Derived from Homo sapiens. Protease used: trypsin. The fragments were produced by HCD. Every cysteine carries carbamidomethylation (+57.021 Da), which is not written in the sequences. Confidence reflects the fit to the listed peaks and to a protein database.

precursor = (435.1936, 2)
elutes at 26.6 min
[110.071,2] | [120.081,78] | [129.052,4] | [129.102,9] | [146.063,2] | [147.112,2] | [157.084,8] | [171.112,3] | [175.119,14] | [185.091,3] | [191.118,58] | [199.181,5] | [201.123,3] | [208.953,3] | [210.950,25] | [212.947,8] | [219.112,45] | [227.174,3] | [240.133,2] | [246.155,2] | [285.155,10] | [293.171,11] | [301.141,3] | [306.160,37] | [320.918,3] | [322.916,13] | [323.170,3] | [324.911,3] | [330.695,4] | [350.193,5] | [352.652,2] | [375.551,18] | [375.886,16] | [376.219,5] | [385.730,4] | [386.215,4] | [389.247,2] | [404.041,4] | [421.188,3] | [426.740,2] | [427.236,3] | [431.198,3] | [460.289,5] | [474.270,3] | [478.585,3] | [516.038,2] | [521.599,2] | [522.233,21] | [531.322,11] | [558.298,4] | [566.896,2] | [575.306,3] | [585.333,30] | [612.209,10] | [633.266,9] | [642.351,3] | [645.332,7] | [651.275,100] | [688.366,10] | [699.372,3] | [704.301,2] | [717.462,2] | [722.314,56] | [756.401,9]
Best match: FAETDMR
Reliability: 0.99
Could also be: n/a
PTMs: none
Calculated monoisotopic mass: 868.3749 Da
Error: -2.6 ppm
Bond coverage: 6 of 6
Organism: Homo sapiens
Precursor neutral mass: 868.373 Da
Assignments:
y_1: 175.12
y_2: 306.16
y_3: 421.19
y_4: 522.23
y_5: 651.28
y_6: 722.31
b_2: 219.11
y_5-H2O: 633.27
y_6-H2O: 704.30
y_6-H2O(2+): 352.65
a_2: 191.12
F immonium: 120.08